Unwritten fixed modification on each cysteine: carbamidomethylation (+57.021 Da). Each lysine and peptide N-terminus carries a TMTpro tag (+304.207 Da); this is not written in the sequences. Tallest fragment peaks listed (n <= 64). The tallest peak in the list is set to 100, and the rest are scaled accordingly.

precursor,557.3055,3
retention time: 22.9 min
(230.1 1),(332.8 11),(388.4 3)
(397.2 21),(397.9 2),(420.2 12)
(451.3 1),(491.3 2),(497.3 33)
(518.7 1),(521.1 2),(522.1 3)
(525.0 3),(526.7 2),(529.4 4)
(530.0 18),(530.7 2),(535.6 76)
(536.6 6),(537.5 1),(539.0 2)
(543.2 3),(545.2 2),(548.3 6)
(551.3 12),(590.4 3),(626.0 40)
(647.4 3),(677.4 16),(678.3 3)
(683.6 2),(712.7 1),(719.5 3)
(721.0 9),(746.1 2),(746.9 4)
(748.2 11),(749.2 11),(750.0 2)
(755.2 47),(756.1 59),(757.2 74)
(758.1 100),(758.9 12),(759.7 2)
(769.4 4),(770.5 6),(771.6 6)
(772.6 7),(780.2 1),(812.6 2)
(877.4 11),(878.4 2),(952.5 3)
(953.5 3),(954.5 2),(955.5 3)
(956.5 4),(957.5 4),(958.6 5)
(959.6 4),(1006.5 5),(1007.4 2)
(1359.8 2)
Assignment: DAGEAEEGKR (99%)
Modifications: only the fixed ones
Chemical formula: C57[13C]14H118N16[15N]4O25
Theoretical neutral mass: 1668.8928 Da
Backbone bonds with an ion: 6 of 9
From protein: S-arrestin (SAG, P10523)
Protein positions: 389-398
Organism: Homo sapiens
Precursor neutral mass: 1668.895 Da
Order not fixed by the main ion series: A5-E6, G8-R10
Interpreted peaks: 332.8 [y3^2] | 397.2 [y4^2] | 497.3 [y6^2] | 626.0 [y9^2] | 420.2 [b1] | 491.3 [b2] | 548.3 [b3] | 677.4 [b4] | 877.4 [b6] | 1006.5 [b7] | 647.4 [y3-17] | 748.2 [b9^2 or b5] | 551.3 [precursor-18^3] | 678.3 [b4 isotope] | 878.4 [b6 isotope] | 1007.4 [b7 isotope]

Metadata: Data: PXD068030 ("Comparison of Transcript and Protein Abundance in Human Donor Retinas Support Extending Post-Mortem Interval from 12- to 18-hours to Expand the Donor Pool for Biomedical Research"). This sample is of Homo sapiens origin. Experimental condition: material: retina (macular punch inferior to fovea); mixed in multiplex: post-mortem interval 12 h and 18 h, 7 donors; fraction: high pH fraction 21% acetonitrile. Peptides were produced with trypsin as the protease. MS2 spectra: CID, acquired on Orbitrap Eclipse. MS2 resolution: low (0.5 m/z tolerance).